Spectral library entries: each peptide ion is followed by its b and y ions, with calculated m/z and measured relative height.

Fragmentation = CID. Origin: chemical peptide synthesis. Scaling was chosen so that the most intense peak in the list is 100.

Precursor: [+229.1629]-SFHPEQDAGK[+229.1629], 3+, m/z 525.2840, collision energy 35
252.6708	1 <y3^2>
301.1684	7 <b3^2>
349.6948	1 <b4^2>
374.2136	3 <y5^2>
376.2757	5 <y1>
414.2161	45 <b5^2>
433.2972	23 <y2>
438.7349	1 <y6^2>
464.2707	12 <b2>
478.2454	30 <b6^2>
487.2612	100 <y7^2>
504.3343	29 <y3>
535.7589	24 <b7^2>
555.7907	2 <y8^2>
571.2774	17 <b8^2>
599.7881	2 <b9^2>
601.3296	72 <b3>
619.3613	20 <y4>
747.4199	18 <y5>
827.4249	2 <b5>
876.4624	3 <y6>
973.5152	2 <y7>

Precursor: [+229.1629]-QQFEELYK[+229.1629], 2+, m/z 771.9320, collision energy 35
358.2288	59 <b1>
376.2757	80 <y1>
486.2874	51 <b2>
539.3391	75 <y2>
633.3558	36 <b3>
652.4232	90 <y3>
762.3984	91 <b4>
781.4657	52 <y4>
891.4410	100 <b5>
910.5083	54 <y5>
1004.5250	90 <b6>
1057.5768	89 <y6>
1167.5884	76 <b7>
1185.6353	60 <y7>

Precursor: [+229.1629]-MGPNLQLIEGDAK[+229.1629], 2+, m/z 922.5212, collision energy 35
361.2107	9 <b1>
376.2757	11 <y1>
418.2321	7 <b2>
447.3128	100 <y2>
562.3398	4 <y3>
619.3613	32 <y4>
629.3278	13 <b4>
713.9088	1 <y11^2>
742.4119	18 <b5>
748.4039	33 <y5>
861.4879	26 <y6>
870.4705	26 <b6>
974.5720	23 <y7>
983.5546	26 <b7>
1096.6387	29 <b8>
1102.6306	14 <y8>
1215.7146	7 <y9>
1225.6812	31 <b9>
1282.7026	4 <b10>
1329.7576	2 <y10>
1397.7296	100 <b11>
1426.8103	12 <y11>
1468.7667	8 <b12>
1483.8318	24 <y12>

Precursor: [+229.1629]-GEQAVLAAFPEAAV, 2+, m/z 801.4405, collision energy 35
486.2558	43 <y5>
615.3300	2 <b4>
633.3243	59 <y6>
704.3614	12 <y7>
714.3984	13 <b5>
775.3985	9 <y8>
827.4824	14 <b6>
888.4825	9 <y9>
898.5195	18 <b7>
969.5566	81 <b8>
987.5510	1 <y10>
1116.6251	100 <b9>

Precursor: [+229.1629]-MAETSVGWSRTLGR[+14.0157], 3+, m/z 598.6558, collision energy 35
189.1346	13 <y1>
230.6475	34 <y4^2>
246.1561	5 <y2>
308.6981	4 <y5^2>
352.2141	4 <y6^2>
359.2401	8 <y3>
361.2107	20 <b1>
432.2478	16 <b2>
445.2538	11 <y7^2>
460.2878	30 <y4>
473.7645	11 <y8^2>
523.2987	15 <y9^2>
561.2904	63 <b3>
566.8147	100 <y10^2>
616.3889	8 <y5>
617.3386	93 <y11^2>
662.3381	17 <b4>
667.8398	25 <b10^2>
681.8599	20 <y12^2>
703.4210	5 <y6>
717.3784	79 <y13^2>
718.3637	18 <b11^2>
749.3701	47 <b5>
774.9057	22 <b12^2>
803.4164	93 <b13^2>
848.4385	20 <b6>
889.5002	2 <y7>
905.4600	41 <b7>
946.5217	3 <y8>
1045.5901	2 <y9>
1091.5393	3 <b8>

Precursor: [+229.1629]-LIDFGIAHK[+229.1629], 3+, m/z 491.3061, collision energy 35
257.1710	41 <y2^2>
292.6895	28 <y3^2>
343.2543	1 <b1>
349.2315	5 <y4^2>
376.2757	47 <y1>
377.7423	10 <y5^2>
451.2765	100 <y6^2>
456.3383	2 <b2>
513.3347	51 <y2>
548.8213	6 <b8^2>
565.3320	2 <y8^2>
571.3653	60 <b3>
584.3718	24 <y3>
718.4337	3 <b4>
775.4551	40 <b5>
888.5392	17 <b6>
959.5764	19 <b7>

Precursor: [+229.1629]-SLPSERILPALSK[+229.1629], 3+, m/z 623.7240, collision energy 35
288.6996	2 <y3^2>
317.2022	8 <b1>
372.7445	4 <y5^2>
376.2757	6 <y1>
429.2865	2 <y6^2>
430.2863	14 <b2>
450.2610	17 <b6^2>
463.3078	13 <y2>
506.8031	6 <b7^2>
527.3391	1 <b3>
563.3451	32 <b8^2>
576.3918	12 <y3>
611.8715	5 <b9^2>
614.3711	11 <b4>
647.4290	12 <y4>
671.9164	2 <y10^2>
703.9321	6 <b11^2>
720.4428	38 <y11^2>
743.4137	11 <b5>
744.4817	48 <y5>
747.4481	5 <b12^2>
776.9849	13 <y12^2>
857.5658	100 <y6>
970.6498	7 <y7>
1125.6830	3 <b8>
1126.7510	2 <y8>

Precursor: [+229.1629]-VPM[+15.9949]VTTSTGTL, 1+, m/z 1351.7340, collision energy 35
573.3268	3 <b3>
579.2985	2 <y6>
672.3952	10 <b4>
680.3461	4 <y7>
773.4429	13 <b5>
779.4146	2 <y8>
874.4905	20 <b6>
961.5226	20 <b7>
1023.5027	100 <y10>
1062.5703	22 <b8>
1119.5917	16 <b9>
1220.6394	41 <b10>

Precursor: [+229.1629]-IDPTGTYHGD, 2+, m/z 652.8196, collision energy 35
328.1252	26 <y3>
343.2543	5 <b1>
458.2812	100 <b2>
481.6961	1 <y9^2>
491.1885	6 <y4>
555.3340	1 <b3>
557.7902	79 <b8^2>
586.3009	50 <b9^2>
592.2361	3 <y5>
656.3817	1 <b4>
713.4031	5 <b5>
750.3053	1 <y7>
814.4508	20 <b6>
847.3581	66 <y8>
962.3850	4 <y9>
977.5141	74 <b7>

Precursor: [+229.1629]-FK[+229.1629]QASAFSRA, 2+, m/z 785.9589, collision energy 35
377.2386	2 <b1>
480.2565	2 <y4>
510.8158	10 <b5^2>
546.3343	17 <b6^2>
551.2936	5 <y5>
597.8433	10 <y9^2>
619.8685	26 <b7^2>
638.3256	10 <y6>
663.3845	19 <b8^2>
709.3628	19 <y7>
734.4965	12 <b2>
741.4351	100 <b9^2>
837.4213	12 <y8>
862.5551	10 <b3>
933.5922	10 <b4>
1020.6243	5 <b5>
1091.6614	7 <b6>
1194.6792	10 <y9>
1238.7297	5 <b7>
1325.7618	5 <b8>

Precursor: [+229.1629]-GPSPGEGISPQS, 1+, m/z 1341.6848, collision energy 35
471.2765	14 <b3>
568.3292	1 <b4>
625.3507	7 <b5>
717.3414	1 <y7>
754.3933	65 <b6>
811.4147	54 <b7>
871.4156	29 <y9>
924.4988	74 <b8>
958.4476	3 <y10>
1011.5308	100 <b9>
1055.5004	15 <y11>
1108.5836	2 <b10>
1236.6422	51 <b11>

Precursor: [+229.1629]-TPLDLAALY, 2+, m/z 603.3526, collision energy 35
295.1652	25 <y2>
840.5028	12 <b6>
911.5400	100 <b7>

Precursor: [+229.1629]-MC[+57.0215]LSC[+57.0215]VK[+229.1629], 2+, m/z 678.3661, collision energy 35
361.2107	19 <b1>
376.2757	40 <y1>
475.3441	11 <y2>
521.2413	20 <b2>
634.3254	25 <b3>
635.3748	100 <y3>
721.3574	13 <b4>
722.4068	30 <y4>
835.4909	17 <y5>
881.3881	9 <b5>
980.4565	10 <b6>
995.5215	33 <y6>